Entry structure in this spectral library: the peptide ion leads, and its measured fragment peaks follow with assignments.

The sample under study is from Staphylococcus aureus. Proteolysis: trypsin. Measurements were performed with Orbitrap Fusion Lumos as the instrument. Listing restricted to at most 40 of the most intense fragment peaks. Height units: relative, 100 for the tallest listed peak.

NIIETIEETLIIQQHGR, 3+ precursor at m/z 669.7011
136.076   20
175.118   6 y1+
183.113   7
185.165   7
187.144   7 internal TI-CO
200.139   65 a2+
215.139   10 internal TI
228.134   26 b2+
232.140   5 y2+
243.134   11 internal IE
300.161   7
326.171   12 internal IET-H2O
344.181   12 internal IET
369.199   5 y3+
384.188   5
401.215   10
439.253   5
455.214   6
473.225   6 internal ETIE
497.258   7 y4+
581.304   6
599.314   100
625.317   24 y5+
685.306   5
712.396   13
738.401   49 y6+
798.389   5
816.417   14
851.483   47 y7+
875.448   9
890.469   5
898.970   6
915.488   10
964.566   31 y8+
1030.511   5
1065.611   38 y9+
1194.655   35 y10+
1305.696   5 y11-H2O+
1306.675   6 y11-NH3+
1323.693   48 y11+
Confidence in the match: almost certain, 99%

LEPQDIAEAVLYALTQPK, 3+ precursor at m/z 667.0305
136.075   29 imm Y
215.138   23 a2+
226.118   8 internal PQ
235.107   7 internal YA
243.133   16 b2+
244.165   33 y2+
249.160   7
341.145   26 internal PQD
348.192   6 internal LYA
354.214   9 y3-H2O+
355.198   10 y3-NH3+
359.028   8
363.175   4
372.224   7 y3+
426.235   5
431.229   5
448.723   5
454.230   17 internal PQDI
469.253   5
473.272   26 y4+
525.269   13 internal PQDIA
559.287   5
583.276   5 b5+
586.357   32 y5+
636.301   4
654.310   20 internal PQDIAE
657.394   61 y6+
696.357   17 b6+
725.347   36
767.393   9 b7+
820.457   100 y7+
824.418   31
896.438   20 b8+
933.542   50 y8+
937.501   15
967.474   34 b9+
1032.611   8 y9+
1066.544   22 b10+
1103.647   6 y10+
1303.730   6 y12+
Confidence in the match: almost certain, 99%

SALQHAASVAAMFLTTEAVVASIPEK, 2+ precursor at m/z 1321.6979
147.112   8 y1+
199.107   8 internal PE-CO
209.103   7 internal HA
227.102   16 internal PE
355.196   7 y3-H2O+
373.208   100 y3+
486.292   12 y4+
509.284   19 a5+
537.279   31 b5+
573.322   10 y5+
580.320   10 a6+
608.315   59 b6+
643.322   15 b13++
644.360   19 y6+
679.353   40 b7+
743.425   15 y7+
748.374   20 b8-H2O+
766.383   14 b8+
782.898   17
791.912   10 b16-H2O++
847.437   59 b9-H2O+
856.424   10 b17-H2O++
865.447   23 b9+
891.948   10 b18-H2O++
892.461   8
936.485   42 b10+
1007.524   49 b11+
1035.520   12 b21++
1138.568   58 b12+
1244.683   10 y12+
1285.639   29 b13+
1398.719   50 b14+
1499.741   27 b15+
1563.814   15
1635.847   8 y15+
1711.827   8 b17-H2O+
1777.928   17 y17+
1800.901   13 b18+
1898.935   9
1899.980   8 b19+
Confidence in the match: almost certain, 99%